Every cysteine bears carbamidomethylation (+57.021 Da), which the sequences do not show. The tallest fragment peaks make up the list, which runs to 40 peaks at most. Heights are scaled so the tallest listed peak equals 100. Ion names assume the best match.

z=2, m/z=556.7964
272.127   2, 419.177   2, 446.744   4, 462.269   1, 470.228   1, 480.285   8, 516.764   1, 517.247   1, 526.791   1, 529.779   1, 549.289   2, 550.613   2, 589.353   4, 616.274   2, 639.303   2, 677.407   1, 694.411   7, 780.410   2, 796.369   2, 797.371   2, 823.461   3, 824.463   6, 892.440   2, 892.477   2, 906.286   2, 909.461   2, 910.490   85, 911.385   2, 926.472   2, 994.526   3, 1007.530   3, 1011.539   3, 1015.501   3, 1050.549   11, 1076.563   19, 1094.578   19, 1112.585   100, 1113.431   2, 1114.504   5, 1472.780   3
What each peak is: 480.29 [y4]; 694.41 [y5 +K[+86.0368]]; 823.46 [y6 +E]; 910.49 [y7 +S]; 1011.54 [y8 +T]; 419.18 [b4]; 796.37 [b6 +K[+86.0368]Y]; 909.46 [b7 +L]; 892.48 [y7-H2O]; 446.74 [y7-H2O++]; 994.53 [y8-NH3]; 272.13 [b3-H2O]; 616.27 [b5-NH3]; 892.44 [b7-NH3]; 1112.59 [precursor]
Sequence: TTSEK[+86.0368]YLGK
Confidence: good
Error: +1.9 ppm | Explained intensity: 70% | Protein: Lactotransferrin (Ltf, P08071) | Position in protein: 673-681 | Protein's organism: Mus musculus | Residues the ladder does not order: G8-K9

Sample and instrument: Sample: Mus musculus. The peptides result from digestion with trypsin. Analysis was carried out on timsTOF Pro. Processing: isotope clusters collapsed and converted to charge 1; other peaks left as measured.